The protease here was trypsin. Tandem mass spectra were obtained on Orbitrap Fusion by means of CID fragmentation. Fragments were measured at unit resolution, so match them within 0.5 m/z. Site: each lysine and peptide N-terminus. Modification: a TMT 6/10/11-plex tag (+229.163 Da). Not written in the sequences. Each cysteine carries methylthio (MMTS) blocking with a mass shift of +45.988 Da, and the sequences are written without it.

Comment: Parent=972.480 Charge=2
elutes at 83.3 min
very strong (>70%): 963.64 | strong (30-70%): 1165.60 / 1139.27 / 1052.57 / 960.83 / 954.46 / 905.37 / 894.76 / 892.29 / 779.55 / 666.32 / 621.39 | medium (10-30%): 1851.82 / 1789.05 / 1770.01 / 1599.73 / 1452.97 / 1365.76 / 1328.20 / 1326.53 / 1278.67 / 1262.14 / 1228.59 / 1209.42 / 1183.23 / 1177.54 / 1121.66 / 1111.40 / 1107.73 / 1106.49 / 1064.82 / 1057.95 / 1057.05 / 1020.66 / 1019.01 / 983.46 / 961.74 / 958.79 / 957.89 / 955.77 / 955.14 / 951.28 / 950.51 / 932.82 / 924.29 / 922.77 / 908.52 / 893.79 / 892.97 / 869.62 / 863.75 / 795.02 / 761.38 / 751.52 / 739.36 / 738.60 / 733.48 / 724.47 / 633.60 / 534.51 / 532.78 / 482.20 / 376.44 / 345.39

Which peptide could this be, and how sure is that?
DFSSIIQTCSGNIQR [confident, 99%]

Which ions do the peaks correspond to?
  963.64 prec-H2O++
  1165.60 y10
  892.29 b6
  1052.57 y9
  779.55 b5
  666.32 b4
  1599.73 y14
  924.29 y8
  345.39 b1
  1020.66 b7
  761.38 b5-H2O
  751.52 a5
  1365.76 y12
  1452.97 y13
  1121.66 b8
  1278.67 y11
  1770.01 b14